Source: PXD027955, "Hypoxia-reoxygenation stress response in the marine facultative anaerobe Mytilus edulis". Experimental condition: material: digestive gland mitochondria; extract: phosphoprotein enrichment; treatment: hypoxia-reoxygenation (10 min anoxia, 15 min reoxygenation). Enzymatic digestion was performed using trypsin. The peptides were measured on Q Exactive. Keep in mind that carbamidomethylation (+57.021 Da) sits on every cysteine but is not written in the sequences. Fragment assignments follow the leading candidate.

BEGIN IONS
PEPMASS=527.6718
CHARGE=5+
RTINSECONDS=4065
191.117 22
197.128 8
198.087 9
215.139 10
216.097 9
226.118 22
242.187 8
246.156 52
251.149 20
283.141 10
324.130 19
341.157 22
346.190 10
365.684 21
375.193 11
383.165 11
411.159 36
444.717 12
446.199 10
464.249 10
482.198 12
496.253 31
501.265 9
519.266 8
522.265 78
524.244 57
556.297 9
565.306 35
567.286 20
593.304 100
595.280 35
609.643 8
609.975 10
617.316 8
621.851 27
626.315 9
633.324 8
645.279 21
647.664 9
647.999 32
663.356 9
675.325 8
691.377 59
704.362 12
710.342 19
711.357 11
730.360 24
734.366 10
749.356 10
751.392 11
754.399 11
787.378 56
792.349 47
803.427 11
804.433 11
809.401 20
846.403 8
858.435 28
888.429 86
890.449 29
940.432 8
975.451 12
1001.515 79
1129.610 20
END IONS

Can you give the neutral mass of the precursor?
Evaluating 5 × (m/z − 1.00728) gives 2633.323 Da.

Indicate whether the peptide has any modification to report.
No.

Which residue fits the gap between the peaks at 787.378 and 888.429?
A residue mass of 101.048, that of threonine (T), matches the observed gap of 101.051.

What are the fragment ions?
{"246.16": "y2", "375.19": "y3", "522.27": "y4", "593.30": "y5", "730.36": "y6", "365.68": "y6++", "787.38": "y7", "888.43": "y8", "444.72": "y8++", "1001.52": "y9", "501.27": "y9++", "1129.61": "y10", "565.31": "y10++", "621.85": "y11++", "858.44": "y15++", "647.66": "y17+++", "556.30": "y10-H2O++", "197.13": "internal-LT-H2O", "198.09": "internal-QS-H2O", "215.14": "internal-LT", "216.10": "internal-QS", "226.12": "internal-PQ", "242.19": "internal-LK", "251.15": "internal-HL", "324.13": "internal-GEH", "411.16": "internal-SGEH"}

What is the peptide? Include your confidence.
VASGEHLPQSQEELKLTGHAFEAR 99%

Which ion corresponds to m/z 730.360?
m/z 730.360 is identified as y6, representing the last 6 residues (HAFEAR), charge 1+.